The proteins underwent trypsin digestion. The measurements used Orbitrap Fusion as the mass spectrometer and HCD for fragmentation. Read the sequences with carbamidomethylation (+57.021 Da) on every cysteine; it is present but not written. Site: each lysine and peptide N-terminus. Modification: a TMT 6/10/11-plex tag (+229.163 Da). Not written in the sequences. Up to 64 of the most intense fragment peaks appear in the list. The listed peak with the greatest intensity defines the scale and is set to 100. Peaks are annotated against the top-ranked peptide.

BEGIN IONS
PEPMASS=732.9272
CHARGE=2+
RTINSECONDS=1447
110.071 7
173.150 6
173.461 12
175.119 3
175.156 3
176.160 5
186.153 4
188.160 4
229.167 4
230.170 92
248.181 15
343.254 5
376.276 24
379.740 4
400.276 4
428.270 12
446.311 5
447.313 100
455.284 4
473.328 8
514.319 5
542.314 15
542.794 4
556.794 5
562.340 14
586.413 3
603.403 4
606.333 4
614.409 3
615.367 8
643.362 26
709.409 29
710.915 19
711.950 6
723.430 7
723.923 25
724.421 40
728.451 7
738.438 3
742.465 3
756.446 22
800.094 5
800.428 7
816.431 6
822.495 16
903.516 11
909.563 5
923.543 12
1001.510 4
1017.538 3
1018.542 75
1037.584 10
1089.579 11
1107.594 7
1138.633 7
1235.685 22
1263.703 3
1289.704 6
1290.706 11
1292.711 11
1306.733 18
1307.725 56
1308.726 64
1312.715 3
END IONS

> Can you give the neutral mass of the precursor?
Mass (neutral) 1463.840 Da, computed as (m/z − 1.00728) × 2.

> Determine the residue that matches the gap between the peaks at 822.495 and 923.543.
The spacing comes out at 101.048. That corresponds to threonine (T), residue mass 101.048.

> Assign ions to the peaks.
376.276: y_1
447.313: y_2
562.340: y_3
709.409: y_4
822.495: y_5
923.543: y_6
1037.584: y_7
1138.633: y_8
428.270: b_2
542.314: b_3
643.362: b_4
756.446: b_5
903.516: b_6
1018.542: b_7
1089.579: b_8
738.438: b_5-H2O
1001.510: b_7-NH3
400.276: a_2
514.319: a_3
615.367: a_4
728.451: a_5
723.923: precursor-H2O++
724.421: precursor-NH3++
230.170: cleaved tag

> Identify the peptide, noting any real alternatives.
PTNTIFDAK
P(correct): 99%

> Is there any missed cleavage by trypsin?
No.

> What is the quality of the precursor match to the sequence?
The calculated m/z comes out at 732.9268, for an error of +0.6 ppm.